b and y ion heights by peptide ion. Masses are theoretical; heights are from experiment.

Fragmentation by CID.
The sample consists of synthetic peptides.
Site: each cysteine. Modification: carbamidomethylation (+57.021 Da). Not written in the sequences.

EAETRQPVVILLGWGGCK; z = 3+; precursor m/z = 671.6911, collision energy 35
Mz = 201.09; I = 0.01; ann = b2
Mz = 211.10; I = 0.01; ann = y4(2+)
Mz = 294.14; I = 0.01; ann = b5(2+)
Mz = 304.14; I = 0.01; ann = y5(2+)
Mz = 307.14; I = 0.03; ann = y2
Mz = 330.13; I = 0.01; ann = b3
Mz = 358.17; I = 0.01; ann = b6(2+)
Mz = 364.16; I = 0.09; ann = y3
Mz = 389.19; I = 0.03; ann = y7(2+)
Mz = 406.70; I = 0.01; ann = b7(2+)
Mz = 421.19; I = 0.22; ann = y4
Mz = 431.18; I = 0.01; ann = b4
Mz = 445.73; I = 0.03; ann = y8(2+)
Mz = 456.23; I = 0.07; ann = b8(2+)
Mz = 502.27; I = 0.06; ann = y9(2+)
Mz = 505.77; I = 0.09; ann = b9(2+)
Mz = 551.81; I = 0.01; ann = y10(2+)
Mz = 562.31; I = 0.32; ann = b10(2+)
Mz = 587.28; I = 0.03; ann = b5
Mz = 601.34; I = 0.03; ann = y11(2+)
Mz = 607.27; I = 0.37; ann = y5
Mz = 618.85; I = 0.56; ann = b11(2+)
Mz = 649.87; I = 0.03; ann = y12(2+)
Mz = 664.29; I = 1.00; ann = y6
Mz = 703.90; I = 0.36; ann = b13(2+)
Mz = 715.34; I = 0.02; ann = b6
Mz = 777.37; I = 0.35; ann = y7
Mz = 791.95; I = 0.01; ann = y14(2+)
Mz = 796.94; I = 0.23; ann = b14(2+)
Mz = 812.39; I = 0.01; ann = b7
Mz = 825.45; I = 0.21; ann = b15(2+)
Mz = 842.47; I = 0.02; ann = y15(2+)
Mz = 853.96; I = 0.04; ann = b16(2+)
Mz = 890.46; I = 0.09; ann = y8
Mz = 906.99; I = 0.02; ann = y16(2+)
Mz = 911.46; I = 0.04; ann = b8
Mz = 933.98; I = 0.11; ann = b17(2+)
Mz = 942.51; I = 0.24; ann = y17(2+)
Mz = 1003.54; I = 0.07; ann = y9
Mz = 1010.53; I = 0.04; ann = b9
Mz = 1102.61; I = 0.04; ann = y10
Mz = 1123.61; I = 0.04; ann = b10
Mz = 1236.69; I = 0.02; ann = b11
Mz = 1298.73; I = 0.01; ann = y12
Mz = 1349.78; I = 0.01; ann = b12
Mz = 1406.80; I = 0.01; ann = b13

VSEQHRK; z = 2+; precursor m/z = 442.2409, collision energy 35
Mz = 147.11; I = 0.04; ann = y1
Mz = 187.11; I = 0.06; ann = b2
Mz = 284.67; I = 0.04; ann = y4(2+)
Mz = 291.14; I = 0.01; ann = b5(2+)
Mz = 303.21; I = 0.13; ann = y2
Mz = 316.15; I = 0.02; ann = b3
Mz = 349.19; I = 0.24; ann = y5(2+)
Mz = 369.19; I = 0.12; ann = b6(2+)
Mz = 392.71; I = 1.00; ann = y6(2+)
Mz = 440.27; I = 0.01; ann = y3
Mz = 444.21; I = 0.01; ann = b4
Mz = 568.33; I = 0.27; ann = y4
Mz = 581.27; I = 0.07; ann = b5
Mz = 697.37; I = 0.18; ann = y5
Mz = 737.37; I = 0.15; ann = b6
Mz = 784.41; I = 0.07; ann = y6

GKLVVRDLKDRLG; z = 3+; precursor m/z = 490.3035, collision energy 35
Mz = 173.12; I = 0.01; ann = y3(2+)
Mz = 186.12; I = 0.09; ann = b2
Mz = 189.12; I = 0.01; ann = y2
Mz = 249.18; I = 0.01; ann = b5(2+)
Mz = 294.68; I = 0.03; ann = y5(2+)
Mz = 299.21; I = 0.05; ann = b3
Mz = 327.23; I = 0.02; ann = b6(2+)
Mz = 345.22; I = 0.07; ann = y3
Mz = 351.22; I = 0.52; ann = y6(2+)
Mz = 384.74; I = 0.02; ann = b7(2+)
Mz = 398.28; I = 0.03; ann = b4
Mz = 408.73; I = 0.03; ann = y7(2+)
Mz = 441.28; I = 0.04; ann = b8(2+)
Mz = 460.25; I = 0.16; ann = y4
Mz = 497.34; I = 0.01; ann = b5
Mz = 505.33; I = 0.02; ann = b9(2+)
Mz = 536.32; I = 0.17; ann = y9(2+)
Mz = 562.84; I = 0.03; ann = b10(2+)
Mz = 585.85; I = 0.41; ann = y10(2+)
Mz = 588.35; I = 0.07; ann = y5
Mz = 640.89; I = 0.02; ann = b11(2+)
Mz = 642.39; I = 1.00; ann = y11(2+)
Mz = 653.45; I = 0.01; ann = b6
Mz = 697.44; I = 0.01; ann = b12(2+)
Mz = 701.43; I = 0.04; ann = y6
Mz = 706.44; I = 0.01; ann = y12(2+)
Mz = 768.47; I = 0.28; ann = b7
Mz = 816.46; I = 0.02; ann = y7
Mz = 881.56; I = 0.01; ann = b8
Mz = 972.56; I = 0.01; ann = y8

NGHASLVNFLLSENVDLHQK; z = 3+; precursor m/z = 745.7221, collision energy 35
Mz = 234.10; I = 0.01; ann = b5(2+)
Mz = 263.16; I = 0.01; ann = y4(2+)
Mz = 275.17; I = 0.10; ann = y2
Mz = 290.65; I = 0.01; ann = b6(2+)
Mz = 309.13; I = 0.13; ann = b3
Mz = 340.18; I = 0.01; ann = b7(2+)
Mz = 370.21; I = 0.01; ann = y6(2+)
Mz = 380.17; I = 0.11; ann = b4
Mz = 397.20; I = 0.06; ann = b8(2+)
Mz = 412.23; I = 0.19; ann = y3
Mz = 427.23; I = 0.09; ann = y7(2+)
Mz = 467.20; I = 0.03; ann = b5
Mz = 470.74; I = 0.47; ann = b9(2+)
Mz = 491.75; I = 0.03; ann = y8(2+)
Mz = 525.31; I = 0.36; ann = y4
Mz = 527.28; I = 0.29; ann = b10(2+)
Mz = 535.27; I = 0.22; ann = y9(2+)
Mz = 580.28; I = 0.09; ann = b6
Mz = 583.82; I = 0.14; ann = b11(2+)
Mz = 591.81; I = 0.22; ann = y10(2+)
Mz = 627.34; I = 0.07; ann = b12(2+)
Mz = 640.34; I = 0.44; ann = y5
Mz = 648.35; I = 0.09; ann = y11(2+)
Mz = 679.35; I = 0.22; ann = b7
Mz = 721.89; I = 0.07; ann = y12(2+)
Mz = 739.41; I = 0.09; ann = y6
Mz = 748.88; I = 0.01; ann = b14(2+)
Mz = 778.91; I = 0.16; ann = y13(2+)
Mz = 793.40; I = 0.28; ann = b8
Mz = 828.44; I = 0.20; ann = y14(2+)
Mz = 853.45; I = 0.50; ann = y7
Mz = 855.93; I = 0.16; ann = b16(2+)
Mz = 912.47; I = 0.06; ann = b17(2+)
Mz = 940.46; I = 0.41; ann = b9
Mz = 982.50; I = 0.41; ann = y8
Mz = 1053.55; I = 0.47; ann = b10
Mz = 1069.53; I = 1.00; ann = y9
Mz = 1166.63; I = 0.27; ann = b11
Mz = 1182.61; I = 0.42; ann = y10
Mz = 1253.66; I = 0.03; ann = b12
Mz = 1295.70; I = 0.07; ann = y11
Mz = 1382.71; I = 0.04; ann = b13
Mz = 1442.76; I = 0.01; ann = y12
Mz = 1655.88; I = 0.01; ann = y14
Mz = 1710.84; I = 0.01; ann = b16
Mz = 1823.93; I = 0.01; ann = b17

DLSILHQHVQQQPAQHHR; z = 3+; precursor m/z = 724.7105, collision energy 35
Mz = 225.12; I = 0.01; ann = y3(2+)
Mz = 229.12; I = 0.04; ann = b2
Mz = 289.15; I = 0.01; ann = y4(2+)
Mz = 312.18; I = 0.09; ann = y2
Mz = 316.15; I = 0.06; ann = b3
Mz = 324.67; I = 0.01; ann = y5(2+)
Mz = 340.19; I = 0.01; ann = b6(2+)
Mz = 373.20; I = 0.12; ann = y6(2+)
Mz = 404.22; I = 0.01; ann = b7(2+)
Mz = 429.23; I = 0.07; ann = b4
Mz = 437.23; I = 0.01; ann = y7(2+)
Mz = 449.24; I = 0.12; ann = y3
Mz = 472.75; I = 0.07; ann = b8(2+)
Mz = 501.25; I = 0.02; ann = y8(2+)
Mz = 522.29; I = 0.04; ann = b9(2+)
Mz = 542.32; I = 0.05; ann = b5
Mz = 565.28; I = 0.07; ann = y9(2+)
Mz = 577.30; I = 0.11; ann = y4
Mz = 586.31; I = 0.22; ann = b10(2+)
Mz = 614.82; I = 0.11; ann = y10(2+)
Mz = 650.34; I = 0.33; ann = b11(2+)
Mz = 679.38; I = 0.10; ann = b6
Mz = 683.35; I = 0.25; ann = y11(2+)
Mz = 714.37; I = 0.23; ann = b12(2+)
Mz = 745.39; I = 1.00; ann = y6
Mz = 747.38; I = 0.14; ann = y12(2+)
Mz = 762.90; I = 0.02; ann = b13(2+)
Mz = 798.42; I = 0.06; ann = b14(2+)
Mz = 807.44; I = 0.26; ann = b7
Mz = 815.91; I = 0.60; ann = y13(2+)
Mz = 862.45; I = 0.09; ann = b15(2+)
Mz = 872.45; I = 0.85; ann = y14(2+)
Mz = 873.44; I = 0.31; ann = y7
Mz = 928.99; I = 0.25; ann = y15(2+)
Mz = 930.98; I = 0.17; ann = b16(2+)
Mz = 944.49; I = 0.15; ann = b8
Mz = 972.51; I = 0.58; ann = y16(2+)
Mz = 999.51; I = 0.31; ann = b17(2+)
Mz = 1001.50; I = 0.14; ann = y8
Mz = 1029.05; I = 0.01; ann = y17(2+)
Mz = 1043.56; I = 0.18; ann = b9
Mz = 1129.56; I = 0.07; ann = y9
Mz = 1171.62; I = 0.07; ann = b10
Mz = 1228.63; I = 0.02; ann = y10
Mz = 1299.68; I = 0.03; ann = b11
Mz = 1365.69; I = 0.02; ann = y11
Mz = 1427.74; I = 0.05; ann = b12
Mz = 1493.75; I = 0.01; ann = y12
Mz = 1524.79; I = 0.01; ann = b13
Mz = 1595.83; I = 0.01; ann = b14
Mz = 1723.89; I = 0.01; ann = b15
Mz = 1860.95; I = 0.01; ann = b16

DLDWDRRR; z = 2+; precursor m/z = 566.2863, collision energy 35
Mz = 175.12; I = 0.20; ann = y1
Mz = 229.12; I = 0.02; ann = b2
Mz = 301.68; I = 0.01; ann = y4(2+)
Mz = 331.22; I = 0.03; ann = y2
Mz = 344.15; I = 0.03; ann = b3
Mz = 394.72; I = 0.53; ann = y5(2+)
Mz = 401.18; I = 0.01; ann = b6(2+)
Mz = 452.23; I = 0.08; ann = y6(2+)
Mz = 479.23; I = 0.24; ann = b7(2+)
Mz = 487.32; I = 0.09; ann = y3
Mz = 508.77; I = 1.00; ann = y7(2+)
Mz = 530.22; I = 0.05; ann = b4
Mz = 645.25; I = 0.05; ann = b5
Mz = 788.43; I = 0.02; ann = y5
Mz = 801.35; I = 0.03; ann = b6
Mz = 903.45; I = 0.01; ann = y6
Mz = 957.45; I = 0.39; ann = b7